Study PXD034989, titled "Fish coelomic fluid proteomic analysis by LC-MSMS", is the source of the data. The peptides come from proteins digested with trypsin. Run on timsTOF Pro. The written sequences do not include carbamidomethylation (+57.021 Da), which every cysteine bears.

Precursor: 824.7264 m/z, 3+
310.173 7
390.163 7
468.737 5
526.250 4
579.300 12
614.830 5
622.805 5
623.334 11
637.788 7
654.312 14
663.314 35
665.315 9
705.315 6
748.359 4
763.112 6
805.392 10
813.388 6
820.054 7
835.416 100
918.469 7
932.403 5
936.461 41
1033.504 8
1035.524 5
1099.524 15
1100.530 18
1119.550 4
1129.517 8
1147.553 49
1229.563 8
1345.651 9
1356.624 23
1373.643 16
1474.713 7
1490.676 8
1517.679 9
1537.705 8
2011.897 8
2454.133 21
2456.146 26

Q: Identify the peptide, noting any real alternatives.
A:
- GVWVHPEIDNPEYTPDAEIYK [confident]

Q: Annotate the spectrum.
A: 310.173 -> y2, 390.163 -> internal-PEY, 468.737 -> y8++, 526.250 -> internal-PDAEI, 579.300 -> b5, 622.805 -> b11++, 623.334 -> y5, 654.312 -> y11-H2O++, 663.314 -> y11++, 805.392 -> b7, 835.416 -> y7, 918.469 -> b8, 936.461 -> y8, 1033.504 -> b9, 1099.524 -> y9, 1100.530 -> y9 13C, 1119.550 -> a10, 1147.553 -> b10, 1345.651 -> a12, 1356.624 -> b12-NH3, 1373.643 -> b12

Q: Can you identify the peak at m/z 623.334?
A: You are looking at y5 at m/z 623.334, which corresponds to the last 5 residues (AEIYK), charge 1+.

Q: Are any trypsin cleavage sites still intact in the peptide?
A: There are none.